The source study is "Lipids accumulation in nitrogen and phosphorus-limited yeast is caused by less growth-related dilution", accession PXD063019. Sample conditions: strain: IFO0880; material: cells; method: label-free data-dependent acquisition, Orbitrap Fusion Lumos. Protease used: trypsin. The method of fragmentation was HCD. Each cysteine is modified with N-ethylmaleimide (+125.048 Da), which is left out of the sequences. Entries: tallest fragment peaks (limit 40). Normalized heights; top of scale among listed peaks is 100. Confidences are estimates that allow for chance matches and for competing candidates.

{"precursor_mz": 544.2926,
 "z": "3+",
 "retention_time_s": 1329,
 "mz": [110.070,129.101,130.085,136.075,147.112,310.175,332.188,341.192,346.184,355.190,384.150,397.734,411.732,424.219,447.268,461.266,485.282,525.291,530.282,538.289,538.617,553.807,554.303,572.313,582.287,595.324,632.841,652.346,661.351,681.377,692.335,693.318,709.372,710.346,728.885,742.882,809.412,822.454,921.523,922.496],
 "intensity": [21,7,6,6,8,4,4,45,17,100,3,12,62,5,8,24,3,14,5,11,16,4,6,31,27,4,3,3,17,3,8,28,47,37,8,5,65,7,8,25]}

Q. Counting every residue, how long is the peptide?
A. Peptide length = 15 residues.

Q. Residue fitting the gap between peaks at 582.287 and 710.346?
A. With a residue mass of 128.059, glutamine (Q) matches the gap of 128.059.

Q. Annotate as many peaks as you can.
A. y1 +K = 147.112, y2 +Y = 310.175, y4 +GG = 424.219, y6 +GT = 582.287, y7 +Q = 710.346, y8 +V = 809.412, y9 +L = 922.496, y10(2+) +H = 530.282, b4 = 485.282, b5 +S = 572.313, b6 +H = 709.372, b6(2+) = 355.190, b7 +L = 822.454, b7(2+) = 411.732, b8 +V = 921.523, b8(2+) = 461.266, b9(2+) +Q = 525.291, b10(2+) +G = 553.807, b12(2+) +TG = 632.841, b13(2+) +G = 661.351, b14(2+) +Y = 742.882, y1-H2O = 129.101, y1-NH3 = 130.085, y7-NH3 = 693.318, y14-H2O(2+) = 728.885, b5-H2O = 554.303, b6-H2O(2+) = 346.184, b11-H2O(2+) = 595.324, b13-H2O(2+) = 652.346, a6 = 681.377, precursor-H2O(3+) = 538.289, precursor-NH3(3+) = 538.617, Imm-H = 110.070, Imm-Y = 136.075

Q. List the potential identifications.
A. RQVTSHLVQGTGGYK (confidence 0.99)

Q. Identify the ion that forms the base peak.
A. The signal at m/z 355.190 is annotated b6(2+): the first 6 residues (RQVTSH), charge 2+.

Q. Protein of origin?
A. FGENESH: predicted gene_9.247 protein (FGENESH: predicted gene_9.247, A0A0K3CKQ9, Rhodotorula toruloides), residues 1415 to 1429; the same sequence is also encoded elsewhere (other genes: 2).

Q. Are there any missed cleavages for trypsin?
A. 1 (after R1).